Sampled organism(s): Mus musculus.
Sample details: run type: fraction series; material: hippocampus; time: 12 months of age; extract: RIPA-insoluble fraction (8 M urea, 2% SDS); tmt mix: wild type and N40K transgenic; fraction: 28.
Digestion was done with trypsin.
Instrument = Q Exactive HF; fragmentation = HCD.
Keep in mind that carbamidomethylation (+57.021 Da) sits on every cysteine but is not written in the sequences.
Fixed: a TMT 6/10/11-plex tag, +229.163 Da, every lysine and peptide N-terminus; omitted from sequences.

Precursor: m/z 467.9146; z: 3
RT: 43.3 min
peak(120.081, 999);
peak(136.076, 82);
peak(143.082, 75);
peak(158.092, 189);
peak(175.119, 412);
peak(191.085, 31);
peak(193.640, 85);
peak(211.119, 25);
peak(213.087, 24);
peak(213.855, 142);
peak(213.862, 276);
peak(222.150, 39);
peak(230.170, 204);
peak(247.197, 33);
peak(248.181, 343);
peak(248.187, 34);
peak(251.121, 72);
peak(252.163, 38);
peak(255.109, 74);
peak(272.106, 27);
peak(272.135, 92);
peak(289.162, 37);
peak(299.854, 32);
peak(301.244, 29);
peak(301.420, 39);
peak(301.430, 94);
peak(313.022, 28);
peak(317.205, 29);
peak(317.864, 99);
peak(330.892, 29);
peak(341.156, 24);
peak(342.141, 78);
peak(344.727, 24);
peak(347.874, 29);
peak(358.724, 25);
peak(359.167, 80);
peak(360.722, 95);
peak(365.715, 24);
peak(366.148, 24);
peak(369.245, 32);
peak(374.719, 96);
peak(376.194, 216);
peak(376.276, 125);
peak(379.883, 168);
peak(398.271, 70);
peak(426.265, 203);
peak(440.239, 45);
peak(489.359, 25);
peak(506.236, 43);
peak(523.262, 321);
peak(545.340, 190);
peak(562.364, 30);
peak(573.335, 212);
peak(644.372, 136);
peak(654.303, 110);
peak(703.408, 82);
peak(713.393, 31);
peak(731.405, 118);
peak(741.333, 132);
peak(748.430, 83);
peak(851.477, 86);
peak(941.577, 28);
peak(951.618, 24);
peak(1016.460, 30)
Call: RGFASMFSNR
Match probability: 99%
Matched intensity: 59%; Bond coverage: 8 of 9; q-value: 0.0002; Protein's organism: Mus musculus; Observed mass: 1400.722 Da; Order taken from the database: F3-A4
Assigned peaks:
Imm-F	120.08
y1-NH3	158.09
y1	175.12
b1++	193.64
b2++	222.15
cleaved tag	230.17
y2-NH3	272.14
y2	289.16
y3-NH3	359.17
b5-H2O++	365.72
internal SMF	366.15
b5++	374.72
y3	376.19
b2-NH3	426.27
b6++	440.24
y4-NH3	506.24
y4	523.26
a3	562.36
b3-NH3	573.34
b4-NH3	644.37
y5	654.30
b5-NH3	731.41
y6	741.33
b5	748.43
y9	1016.46